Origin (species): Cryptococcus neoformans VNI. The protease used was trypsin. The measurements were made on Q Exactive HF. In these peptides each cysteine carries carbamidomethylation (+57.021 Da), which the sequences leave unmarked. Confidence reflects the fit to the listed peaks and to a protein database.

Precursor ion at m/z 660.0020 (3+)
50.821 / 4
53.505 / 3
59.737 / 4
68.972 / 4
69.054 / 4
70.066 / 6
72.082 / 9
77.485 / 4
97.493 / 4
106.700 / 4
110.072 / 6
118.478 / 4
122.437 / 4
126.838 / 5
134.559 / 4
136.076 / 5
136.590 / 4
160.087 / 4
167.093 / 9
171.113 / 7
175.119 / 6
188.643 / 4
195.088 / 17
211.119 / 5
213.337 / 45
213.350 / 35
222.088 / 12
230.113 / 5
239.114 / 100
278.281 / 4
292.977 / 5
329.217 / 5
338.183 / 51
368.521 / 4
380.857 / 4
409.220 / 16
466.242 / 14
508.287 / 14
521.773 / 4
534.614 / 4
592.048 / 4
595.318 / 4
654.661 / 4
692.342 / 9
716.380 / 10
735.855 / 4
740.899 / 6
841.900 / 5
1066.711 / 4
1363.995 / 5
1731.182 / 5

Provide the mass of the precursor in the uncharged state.
The value is 1976.984 Da, the product of (m/z − 1.00728) and 3.

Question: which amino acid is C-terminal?
Arginine [R].

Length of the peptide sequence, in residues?
Number of residues: 17.

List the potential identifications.
THVAVSPNNNEVHIYQR [99%]

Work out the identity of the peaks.
70.07: imm P, 72.08: imm V, 110.07: imm H, 136.08: imm Y, 171.11: internal-VA, 175.12: y1, 211.12: a2, 239.11: b2, 338.18: b3, 409.22: b4, 466.24: y3, 508.29: b5, 595.32: b6, 692.34: y11 2+, 716.38: y5, 735.86: y12 2+

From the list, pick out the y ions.
y1, y3, y5, y11 and y12.